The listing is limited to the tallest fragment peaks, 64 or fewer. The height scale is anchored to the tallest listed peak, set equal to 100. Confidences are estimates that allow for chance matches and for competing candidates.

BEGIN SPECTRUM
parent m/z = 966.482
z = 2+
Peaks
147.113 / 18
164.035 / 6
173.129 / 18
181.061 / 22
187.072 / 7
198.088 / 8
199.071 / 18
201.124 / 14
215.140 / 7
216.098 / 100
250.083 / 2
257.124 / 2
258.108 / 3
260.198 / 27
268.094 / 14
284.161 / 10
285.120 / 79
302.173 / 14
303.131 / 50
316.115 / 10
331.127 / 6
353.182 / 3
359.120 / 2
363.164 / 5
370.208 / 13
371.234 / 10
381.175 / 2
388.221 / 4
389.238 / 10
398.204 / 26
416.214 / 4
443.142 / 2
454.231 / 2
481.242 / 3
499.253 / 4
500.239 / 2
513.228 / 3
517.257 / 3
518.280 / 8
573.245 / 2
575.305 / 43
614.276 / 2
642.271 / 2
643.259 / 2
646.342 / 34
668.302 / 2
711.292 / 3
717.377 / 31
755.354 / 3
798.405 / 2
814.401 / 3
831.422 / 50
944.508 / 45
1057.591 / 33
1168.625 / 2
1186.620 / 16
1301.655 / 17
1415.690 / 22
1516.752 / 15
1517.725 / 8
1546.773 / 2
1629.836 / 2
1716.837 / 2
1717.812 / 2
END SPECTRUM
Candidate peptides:
  SQSLTNDELLNAAGEELK (very high, 99%)
Elemental formula: C80H134N22O33
Calculated mass: 1930.9484 Da
Matched intensity: 87%
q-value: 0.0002
Source protein: Uncharacterized protein (SMACR_05559, A0A8S8ZTV1)
Measured neutral mass: 1930.949 Da
Order not fixed by the main ion series: S1-Q2, D7-E8
Peak identities:
* 216.098 = b2
* 285.120 = b3-H2O
* 303.131 = b3
* 831.422 = y8
* 944.508 = y9
* 575.305 = y5
* 646.342 = y6
* 1057.591 = y10
* 717.377 = y7
* 260.198 = y2
* 398.204 = b4-H2O
* 1415.690 = y13
* 147.113 = y1
* 199.071 = b2-NH3
* 173.129 = internal SL-CO
* 1301.655 = y12
* 1516.752 = y14
* 201.124 = internal SL
* 302.173 = internal SLT
* 370.208 = internal LNAA
* 389.238 = y3
* 316.115 = internal GEE
* 371.234 = y3-H2O
* 284.161 = internal SLT-H2O
* 518.280 = y4
* 198.088 = b2-H2O
* 187.072 = internal GE
* 215.140 = internal LT
* 331.127 = internal TND
* 388.221 = a4
* 416.214 = b4
* 499.253 = b5-H2O
* 258.108 = internal AGE
* 814.401 = y8-NH3
* 517.257 = b5
* 1629.836 = y15
* 614.276 = b6-NH3
* 257.124 = internal NAA
* 1168.625 = y11-H2O
* 359.120 = internal NDE
* 500.239 = b5-NH3

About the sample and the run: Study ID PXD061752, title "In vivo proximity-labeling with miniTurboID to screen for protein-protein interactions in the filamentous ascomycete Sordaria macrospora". The sample under study is from Sordaria macrospora. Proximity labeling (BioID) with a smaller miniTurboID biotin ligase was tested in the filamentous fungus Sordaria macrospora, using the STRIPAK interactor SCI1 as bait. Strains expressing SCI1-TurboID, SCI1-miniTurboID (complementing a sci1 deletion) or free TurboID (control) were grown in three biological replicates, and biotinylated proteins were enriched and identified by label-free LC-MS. Sample details: material: mycelium, biotin affinity-enriched proteins; medium: Biomalt maize medium. Digestion enzyme: trypsin. Which instrument? Q Exactive HF. Multiply charged fragments may be listed at their singly charged m/z, since the data were charge-deconvoluted.